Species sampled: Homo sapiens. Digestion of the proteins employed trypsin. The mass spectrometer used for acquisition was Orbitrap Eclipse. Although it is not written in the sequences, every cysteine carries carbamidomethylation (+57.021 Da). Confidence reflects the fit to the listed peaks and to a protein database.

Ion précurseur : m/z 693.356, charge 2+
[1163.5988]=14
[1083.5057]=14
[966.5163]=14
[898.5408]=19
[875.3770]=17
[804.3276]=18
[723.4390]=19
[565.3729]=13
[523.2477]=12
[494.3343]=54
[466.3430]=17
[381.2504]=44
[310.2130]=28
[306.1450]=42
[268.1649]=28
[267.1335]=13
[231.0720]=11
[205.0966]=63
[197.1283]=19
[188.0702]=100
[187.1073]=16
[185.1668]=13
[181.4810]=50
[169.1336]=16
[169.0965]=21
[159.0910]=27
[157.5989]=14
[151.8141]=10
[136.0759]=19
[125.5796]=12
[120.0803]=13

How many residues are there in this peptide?
Peptide length = 14 residues.

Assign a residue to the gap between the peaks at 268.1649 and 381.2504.
Taking the difference yields 113.0855, in agreement with leucine or isoleucine (L/I), residue mass 113.0841.

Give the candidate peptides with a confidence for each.
APVLLAGTADGNTW
Probability correct: 99%

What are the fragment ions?
* 159.0910 = imm(W)
* 169.0965 = b2
* 169.1336 = int PV-CO
* 197.1283 = int PV
* 205.0966 = y1
* 268.1649 = b3
* 306.1450 = y2
* 310.2130 = int PVL
* 381.2504 = b4
* 494.3343 = b5
* 565.3729 = b6
* 723.4390 = b8
* 804.3276 = y8-NH3
* 966.5163 = b11
* 1163.5988 = b13-H2O

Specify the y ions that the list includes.
y1 and y2.

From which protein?
Angio-associated migratory cell protein (AAMP, Q13685), residues 186 to 199.

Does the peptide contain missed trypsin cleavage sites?
Missed sites: 0.